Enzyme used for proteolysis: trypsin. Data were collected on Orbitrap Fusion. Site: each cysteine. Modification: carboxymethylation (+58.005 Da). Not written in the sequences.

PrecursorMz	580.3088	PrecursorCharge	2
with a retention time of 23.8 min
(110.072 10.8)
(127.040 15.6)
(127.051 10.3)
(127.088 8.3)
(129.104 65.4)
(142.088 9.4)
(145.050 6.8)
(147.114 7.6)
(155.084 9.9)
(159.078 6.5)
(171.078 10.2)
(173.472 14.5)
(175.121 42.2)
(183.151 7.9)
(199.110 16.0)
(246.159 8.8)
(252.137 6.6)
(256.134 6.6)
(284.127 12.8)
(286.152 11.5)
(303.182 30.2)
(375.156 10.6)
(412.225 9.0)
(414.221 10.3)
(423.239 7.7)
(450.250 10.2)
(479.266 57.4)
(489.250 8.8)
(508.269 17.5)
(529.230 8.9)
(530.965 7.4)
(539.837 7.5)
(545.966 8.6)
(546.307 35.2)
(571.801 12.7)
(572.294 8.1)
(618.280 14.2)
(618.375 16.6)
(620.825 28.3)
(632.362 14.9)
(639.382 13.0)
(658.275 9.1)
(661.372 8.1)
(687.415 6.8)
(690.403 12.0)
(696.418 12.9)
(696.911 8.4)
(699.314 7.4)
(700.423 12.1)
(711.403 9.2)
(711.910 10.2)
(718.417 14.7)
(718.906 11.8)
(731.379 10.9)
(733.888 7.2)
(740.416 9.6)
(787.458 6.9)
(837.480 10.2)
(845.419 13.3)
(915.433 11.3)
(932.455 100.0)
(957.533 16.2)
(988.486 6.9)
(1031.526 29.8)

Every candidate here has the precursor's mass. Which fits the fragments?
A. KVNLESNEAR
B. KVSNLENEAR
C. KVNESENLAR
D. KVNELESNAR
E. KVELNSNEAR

Candidate B. Matched b and y ions stand at 5 for A, 8 for B, 4 for C, 4 for D and 5 for E.

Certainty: 99%
Explained peaks: y1 175.121, y2 246.159, y4 489.250, y5 618.280, y6 731.379, y7 845.419, y8 932.455, y9 1031.526, y8-NH3 915.433, b4-NH3 412.225, parent-NH3++ 571.801